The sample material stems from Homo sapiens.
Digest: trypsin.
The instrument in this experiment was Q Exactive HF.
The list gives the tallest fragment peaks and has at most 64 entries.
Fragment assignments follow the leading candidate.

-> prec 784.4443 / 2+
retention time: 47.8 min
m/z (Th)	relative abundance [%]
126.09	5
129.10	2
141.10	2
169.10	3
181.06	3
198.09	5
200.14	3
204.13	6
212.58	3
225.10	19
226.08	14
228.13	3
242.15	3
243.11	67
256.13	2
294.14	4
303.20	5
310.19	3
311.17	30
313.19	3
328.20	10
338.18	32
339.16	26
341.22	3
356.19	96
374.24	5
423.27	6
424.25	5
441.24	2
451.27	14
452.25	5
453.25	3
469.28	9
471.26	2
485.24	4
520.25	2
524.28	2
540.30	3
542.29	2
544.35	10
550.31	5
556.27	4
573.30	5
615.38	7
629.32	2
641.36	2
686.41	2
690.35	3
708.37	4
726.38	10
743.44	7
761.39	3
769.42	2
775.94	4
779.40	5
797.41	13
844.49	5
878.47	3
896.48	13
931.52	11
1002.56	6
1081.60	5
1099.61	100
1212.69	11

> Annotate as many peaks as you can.
204.13	y2+
303.20	y3+
374.24	y4+
544.35	y5+
615.38	y6+
743.44	y8+
844.49	y9+
931.52	y10+
1002.56	y11+
1099.61	y12+
550.31	y12++
1212.69	y13+
243.11	b2+
356.19	b3+
469.28	b4+
129.10	y1-H2O+
1081.60	y12-H2O+
225.10	b2-H2O+
226.08	b2-NH3+
338.18	b3-H2O+
339.16	b3-NH3+
451.27	b4-H2O+
452.25	b4-NH3+
328.20	a3+
141.10	int PA-CO
169.10	int PA
200.14	int NI-CO
228.13	int NI
242.15	int AK[Acetyl]
256.13	int PAS
313.19	int AAK[Acetyl]
341.22	int NII
485.24	int PASTGA
126.09	Imm-K(ac)-NH3

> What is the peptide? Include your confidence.
QNIIPASTGAAK[Acetyl]AVGK (confidence 0.99)

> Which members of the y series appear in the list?
y2, y3, y4, y5, y6, y8, y9, y10, y11, y12 and y13.

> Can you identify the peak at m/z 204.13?
It is y2+ at m/z 204.13: the last 2 residues (GK), charge 1+.